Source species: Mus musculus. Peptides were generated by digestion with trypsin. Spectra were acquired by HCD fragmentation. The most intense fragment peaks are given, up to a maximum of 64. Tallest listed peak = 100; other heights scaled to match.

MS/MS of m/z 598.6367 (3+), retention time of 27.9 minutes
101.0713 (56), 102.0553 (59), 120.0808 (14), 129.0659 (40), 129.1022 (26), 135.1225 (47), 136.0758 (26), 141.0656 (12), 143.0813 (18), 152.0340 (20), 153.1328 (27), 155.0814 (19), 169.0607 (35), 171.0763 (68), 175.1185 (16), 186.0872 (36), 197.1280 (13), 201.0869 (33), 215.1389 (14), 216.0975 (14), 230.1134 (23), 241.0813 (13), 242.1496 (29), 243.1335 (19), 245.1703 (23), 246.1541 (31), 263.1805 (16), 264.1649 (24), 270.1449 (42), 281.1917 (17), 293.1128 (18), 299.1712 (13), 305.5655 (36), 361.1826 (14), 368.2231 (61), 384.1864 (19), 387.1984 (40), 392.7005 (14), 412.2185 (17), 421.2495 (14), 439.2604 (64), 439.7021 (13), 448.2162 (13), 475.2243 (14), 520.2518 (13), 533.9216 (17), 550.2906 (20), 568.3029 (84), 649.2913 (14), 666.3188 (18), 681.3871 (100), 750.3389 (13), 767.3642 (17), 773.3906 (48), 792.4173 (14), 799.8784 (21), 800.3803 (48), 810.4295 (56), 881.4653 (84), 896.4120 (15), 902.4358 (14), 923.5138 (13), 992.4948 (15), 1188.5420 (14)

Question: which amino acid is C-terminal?
Lysine (K).

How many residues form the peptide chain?
It contains 15 residues.

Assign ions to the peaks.
153.1328 = y1 +K[+6.0201], 281.1917 = y2 +Q, 368.2231 = y3 +S, 439.2604 = y4 +A, 568.3029 = y5 +E, 681.3871 = y6 +L, 810.4295 = y7 +E, 881.4653 = y8 +A, 263.1805 = b2 +QK[+6.0201], 135.1225 = y1-H2O, 264.1649 = y2-NH3, 421.2495 = y4-H2O, 550.2906 = y5-H2O, 792.4173 = y7-H2O, 992.4948 = y9-NH3, 245.1703 = b2-H2O, 246.1541 = b2-NH3, 666.3188 = b5-H2O, 767.3642 = b6-H2O, 384.1864 = b6-H2O(2+), 896.4120 = b7-NH3, 448.2162 = b7-H2O(2+), 101.0713 = a1, 201.0869 = internal AE, 215.1389 = internal EL-CO, 216.0975 = internal SQ, 230.1134 = internal TQ, 243.1335 = internal EL, 293.1128 = internal YE, 102.0553 = imm(E), 136.0758 = imm(Y)

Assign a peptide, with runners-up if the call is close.
QK[+6.0201]YEETQAELEASQK[+6.0201]
ID confidence: very strong, 99%

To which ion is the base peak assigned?
The identity of the m/z 681.3871 peak is y6: the last 6 residues (LEASQK), charge 1+.

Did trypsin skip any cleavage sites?
No.

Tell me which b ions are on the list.
b2.

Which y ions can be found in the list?
y1, y2, y3, y4, y5, y6, y7 and y8.